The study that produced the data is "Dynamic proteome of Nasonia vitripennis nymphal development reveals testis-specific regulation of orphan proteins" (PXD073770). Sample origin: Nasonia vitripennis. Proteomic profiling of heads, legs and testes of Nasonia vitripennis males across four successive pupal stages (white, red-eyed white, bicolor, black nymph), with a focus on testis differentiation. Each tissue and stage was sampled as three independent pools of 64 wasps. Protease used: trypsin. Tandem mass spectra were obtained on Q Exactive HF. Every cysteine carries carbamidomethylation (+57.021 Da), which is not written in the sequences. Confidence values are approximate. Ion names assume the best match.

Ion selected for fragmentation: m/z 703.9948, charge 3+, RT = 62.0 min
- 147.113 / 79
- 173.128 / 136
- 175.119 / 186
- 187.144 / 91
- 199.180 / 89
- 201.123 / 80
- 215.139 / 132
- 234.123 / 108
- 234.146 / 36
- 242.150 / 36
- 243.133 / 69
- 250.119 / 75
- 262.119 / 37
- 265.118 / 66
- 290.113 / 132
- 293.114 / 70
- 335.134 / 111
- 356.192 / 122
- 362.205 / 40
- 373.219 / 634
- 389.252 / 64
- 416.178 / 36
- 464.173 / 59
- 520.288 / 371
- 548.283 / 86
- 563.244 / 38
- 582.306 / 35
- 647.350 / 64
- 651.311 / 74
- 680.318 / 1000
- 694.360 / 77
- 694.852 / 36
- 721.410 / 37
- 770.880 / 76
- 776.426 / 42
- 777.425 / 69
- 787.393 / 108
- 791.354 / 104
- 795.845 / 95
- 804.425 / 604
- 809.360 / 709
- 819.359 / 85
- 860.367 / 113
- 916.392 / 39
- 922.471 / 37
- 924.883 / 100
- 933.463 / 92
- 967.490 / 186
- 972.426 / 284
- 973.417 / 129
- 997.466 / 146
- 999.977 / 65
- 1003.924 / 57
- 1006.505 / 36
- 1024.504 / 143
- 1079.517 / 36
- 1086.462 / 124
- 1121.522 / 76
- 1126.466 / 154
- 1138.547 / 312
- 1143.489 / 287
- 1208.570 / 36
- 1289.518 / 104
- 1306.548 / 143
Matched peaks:
m/z 175.12: y1 +R
m/z 373.22: y3 +PT
m/z 520.29: y4 +F
m/z 680.32: y5 +C
m/z 809.36: y6 +E
m/z 972.43: y7 +Y
m/z 1086.46: y8 +N
m/z 1143.49: y9 +G
m/z 1306.55: y10 +Y
m/z 389.25: b3 +KLF
m/z 804.43: b7
m/z 967.49: b8 +Y
m/z 1024.50: b9 +G
m/z 1138.55: b10 +N
m/z 651.31: b11++ +Y
m/z 795.85: b13++ +EC
m/z 356.19: y3-NH3
m/z 791.35: y6-H2O
m/z 1126.47: y9-NH3
m/z 563.24: y9-H2O++
m/z 1289.52: y10-NH3
m/z 787.39: b7-NH3
m/z 1006.51: b9-H2O
m/z 1121.52: b10-NH3
m/z 860.37: b14-H2O++
m/z 776.43: a7
m/z 265.12: int YE-CO
m/z 293.11: int YE
m/z 335.13: int YGN
m/z 416.18: int SNDV
m/z 464.17: int FSND
Peptide: KLFSNDVYGNYECFPTR (confidence 99%)
Modifications: only the fixed ones
Formula: C95H136N24O29S
Mass error: -0.0 ppm
Backbone bonds with an ion: 10 of 16
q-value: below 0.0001
Taxon: Nasonia vitripennis
Further peaks fit a co-eluting peptide: SIEM(+15.99)DGLVWGASK (2+), giving y1 147.11, b2 201.12, y2 234.15, y4 362.21, y5 548.28, y6 647.35, y10 1079.52